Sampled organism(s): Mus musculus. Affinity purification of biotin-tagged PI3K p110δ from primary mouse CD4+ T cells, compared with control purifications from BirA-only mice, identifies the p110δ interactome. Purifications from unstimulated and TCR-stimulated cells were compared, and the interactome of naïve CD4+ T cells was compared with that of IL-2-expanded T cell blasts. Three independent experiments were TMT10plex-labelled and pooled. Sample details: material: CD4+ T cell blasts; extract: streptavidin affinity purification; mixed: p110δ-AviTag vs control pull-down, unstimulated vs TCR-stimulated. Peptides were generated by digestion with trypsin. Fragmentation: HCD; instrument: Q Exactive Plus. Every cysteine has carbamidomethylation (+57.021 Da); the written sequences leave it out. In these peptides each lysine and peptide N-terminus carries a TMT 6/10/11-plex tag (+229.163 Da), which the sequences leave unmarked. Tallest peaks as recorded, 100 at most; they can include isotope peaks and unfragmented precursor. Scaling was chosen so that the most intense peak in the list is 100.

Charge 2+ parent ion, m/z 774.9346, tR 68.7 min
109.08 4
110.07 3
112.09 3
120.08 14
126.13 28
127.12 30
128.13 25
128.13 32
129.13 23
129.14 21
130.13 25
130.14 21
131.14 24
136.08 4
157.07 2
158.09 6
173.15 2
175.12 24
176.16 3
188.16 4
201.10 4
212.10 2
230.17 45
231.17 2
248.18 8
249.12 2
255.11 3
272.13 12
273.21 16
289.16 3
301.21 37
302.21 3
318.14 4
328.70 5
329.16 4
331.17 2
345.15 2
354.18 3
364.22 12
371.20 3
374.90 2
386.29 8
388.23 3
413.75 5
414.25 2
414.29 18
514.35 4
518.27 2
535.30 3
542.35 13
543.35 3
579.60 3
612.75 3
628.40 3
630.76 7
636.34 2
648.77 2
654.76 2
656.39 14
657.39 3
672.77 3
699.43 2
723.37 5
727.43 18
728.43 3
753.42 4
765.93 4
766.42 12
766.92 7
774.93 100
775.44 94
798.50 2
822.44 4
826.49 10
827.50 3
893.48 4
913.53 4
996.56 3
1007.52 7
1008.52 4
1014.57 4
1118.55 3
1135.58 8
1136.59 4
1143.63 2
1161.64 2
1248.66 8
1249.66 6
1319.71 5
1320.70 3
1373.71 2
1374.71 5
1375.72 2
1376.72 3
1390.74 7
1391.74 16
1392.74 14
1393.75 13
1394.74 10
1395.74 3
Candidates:
1. ALQNAVSTFVNR [0.99]
Mods: only the fixed ones
Elemental formula: C65[13C]4H114N19[15N]O20
Calculated mass: 1547.8623 Da
Explained intensity: 81%
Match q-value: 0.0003
Taxon: Mus musculus
Order not fixed by the main ion series: none
Matched peaks:
m/z 175.12: y1
m/z 289.16: y2
m/z 388.23: y3
m/z 535.30: y4
m/z 636.34: y5
m/z 723.37: y6
m/z 822.44: y7
m/z 893.48: y8
m/z 1007.52: y9
m/z 1135.58: y10
m/z 1248.66: y11
m/z 301.21: b1
m/z 414.29: b2
m/z 542.35: b3
m/z 656.39: b4
m/z 727.43: b5
m/z 826.49: b6
m/z 913.53: b7
m/z 1014.57: b8
m/z 1161.64: b9
m/z 158.09: y1-NH3
m/z 272.13: y2-NH3
m/z 371.20: y3-NH3
m/z 518.27: y4-NH3
m/z 1118.55: y10-NH3
m/z 996.56: b8-H2O
m/z 1143.63: b9-H2O
m/z 273.21: a1
m/z 386.29: a2
m/z 514.35: a3
m/z 628.40: a4
m/z 699.43: a5
m/z 798.50: a6
m/z 765.93: parent-H2O²⁺
m/z 766.42: parent-NH3²⁺
m/z 774.93: parent²⁺
m/z 249.12: internal TF
m/z 112.09: imm(R-NH3)
m/z 120.08: imm(F)
m/z 230.17: intact tag
m/z 126.13: reporter
m/z 127.12: reporter
m/z 128.13: reporter
m/z 128.13: reporter
m/z 129.13: reporter
m/z 129.14: reporter
m/z 130.13: reporter
m/z 130.14: reporter
m/z 131.14: reporter
m/z 231.17: intact tag iso1
m/z 302.21: b1 iso1
m/z 543.35: b3 iso1
m/z 657.39: b4 iso1
m/z 728.43: b5 iso1
m/z 766.92: parent-NH3²⁺ iso1
m/z 775.44: parent²⁺ iso1
m/z 827.50: b6 iso1
m/z 1008.52: y9 iso1
m/z 1136.59: y10 iso1
m/z 1249.66: y11 iso1